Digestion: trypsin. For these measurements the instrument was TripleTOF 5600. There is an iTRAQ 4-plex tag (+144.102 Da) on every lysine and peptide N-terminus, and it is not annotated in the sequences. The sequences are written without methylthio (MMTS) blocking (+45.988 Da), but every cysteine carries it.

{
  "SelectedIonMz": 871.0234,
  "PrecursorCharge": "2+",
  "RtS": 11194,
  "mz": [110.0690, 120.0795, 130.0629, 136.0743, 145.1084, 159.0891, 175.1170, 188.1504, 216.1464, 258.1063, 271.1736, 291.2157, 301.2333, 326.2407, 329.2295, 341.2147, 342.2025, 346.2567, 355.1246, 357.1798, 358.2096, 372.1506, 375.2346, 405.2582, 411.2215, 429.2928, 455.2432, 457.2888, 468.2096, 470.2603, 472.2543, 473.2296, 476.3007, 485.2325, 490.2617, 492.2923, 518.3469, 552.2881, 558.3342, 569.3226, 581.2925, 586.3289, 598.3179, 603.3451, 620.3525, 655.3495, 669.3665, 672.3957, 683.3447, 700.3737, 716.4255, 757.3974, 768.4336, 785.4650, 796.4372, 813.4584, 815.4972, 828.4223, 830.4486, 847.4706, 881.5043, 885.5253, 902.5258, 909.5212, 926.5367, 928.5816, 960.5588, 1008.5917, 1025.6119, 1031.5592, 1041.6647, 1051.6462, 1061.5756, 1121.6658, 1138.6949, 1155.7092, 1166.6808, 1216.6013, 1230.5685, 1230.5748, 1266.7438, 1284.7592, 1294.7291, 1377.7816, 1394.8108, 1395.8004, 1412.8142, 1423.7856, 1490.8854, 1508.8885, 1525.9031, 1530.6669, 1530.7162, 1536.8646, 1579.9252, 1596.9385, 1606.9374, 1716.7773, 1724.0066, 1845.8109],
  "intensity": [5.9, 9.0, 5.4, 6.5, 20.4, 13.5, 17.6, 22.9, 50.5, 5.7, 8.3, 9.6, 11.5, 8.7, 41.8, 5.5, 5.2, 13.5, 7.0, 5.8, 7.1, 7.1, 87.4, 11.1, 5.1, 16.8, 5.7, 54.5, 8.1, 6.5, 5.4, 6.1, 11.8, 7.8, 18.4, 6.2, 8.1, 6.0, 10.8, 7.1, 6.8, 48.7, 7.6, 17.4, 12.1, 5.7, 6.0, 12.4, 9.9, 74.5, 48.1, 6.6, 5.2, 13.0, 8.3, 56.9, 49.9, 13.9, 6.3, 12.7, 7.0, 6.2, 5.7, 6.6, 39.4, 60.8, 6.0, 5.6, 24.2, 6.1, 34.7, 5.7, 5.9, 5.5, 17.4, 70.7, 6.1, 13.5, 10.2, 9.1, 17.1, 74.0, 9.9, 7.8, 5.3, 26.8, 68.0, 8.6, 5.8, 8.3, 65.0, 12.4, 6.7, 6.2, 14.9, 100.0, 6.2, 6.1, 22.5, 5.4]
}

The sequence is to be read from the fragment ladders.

With m/z 871.0234 and charge 2+, the precursor has a neutral mass of 1740.032 Da.

Reading the y ions from the C-terminus, with water plus a proton (19.018) as the start:
y1 175.1170: +156.0992 = R
y3 375.2346: +200.1176 = a gap consistent with L/I + S, or T + V
y4 490.2617: +115.0271 = D
y5 603.3451: +113.0834 = L/I
y6 716.4255: +113.0804 = L/I
y7 815.4972: +99.0717 = V
y8 928.5816: +113.0844 = L/I
y9 1041.6647: +113.0831 = L/I
y10 1155.7092: +114.0445 = N
y11 1284.7592: +129.0500 = E
y12 1412.8142: +128.0550 = Q
y13 1525.9031: +113.0889 = L/I
From the last y ion to the whole peptide (MH+): 215.14 = A with the terminal +144.10

b series | from N-terminus | start H+ (1.007):
b1 216.1464: +215.1391 = A with the terminal +144.10
b2 329.2295: +113.0831 = L/I
b3 457.2888: +128.0593 = Q
b4 586.3289: +129.0401 = E
b5 700.3737: +114.0448 = N
b6 813.4584: +113.0847 = L/I
b7 926.5367: +113.0783 = L/I
b8 1025.6119: +99.0752 = V
b9 1138.6949: +113.0830 = L/I

That gives ALQENLLVLLD[200.1176]R; these steps do not settle the rest. I and L are not distinguished.

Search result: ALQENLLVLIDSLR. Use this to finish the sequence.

The gap of 200.1176 is SL, calculated 200.116.
Calculated mass 1740.027 Da; observed 1740.032 Da.

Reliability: high, 99%
Fragment annotation: y1 175.1170, y3 375.2346, y4 490.2617, y5 603.3451, y6 716.4255, y7 815.4972, y8 928.5816, y9 1041.6647, y10 1155.7092, y11 1284.7592, y12 1412.8142, y13 1525.9031, b1 216.1464, b2 329.2295, b3 457.2888, b4 586.3289, b5 700.3737, b6 813.4584, b7 926.5367, b8 1025.6119, b9 1138.6949, y2-NH3 271.1736, y3-NH3 358.2096, y4-H2O 472.2543, y11-H2O 1266.7438, y12-H2O 1394.8108, b5-NH3 683.3447, b6-NH3 796.4372, b7-NH3 909.5212, b8-NH3 1008.5917, b9-NH3 1121.6658, a1 188.1504, a2 301.2333, a3 429.2928, a4 558.3342, a6 785.4650, internal-QE 258.1063, internal-LLV 326.2407, internal-LID 342.2025, internal-QEN 372.1506, internal-ENLL 470.2603, internal-LQEN 485.2325, whole tag 145.1084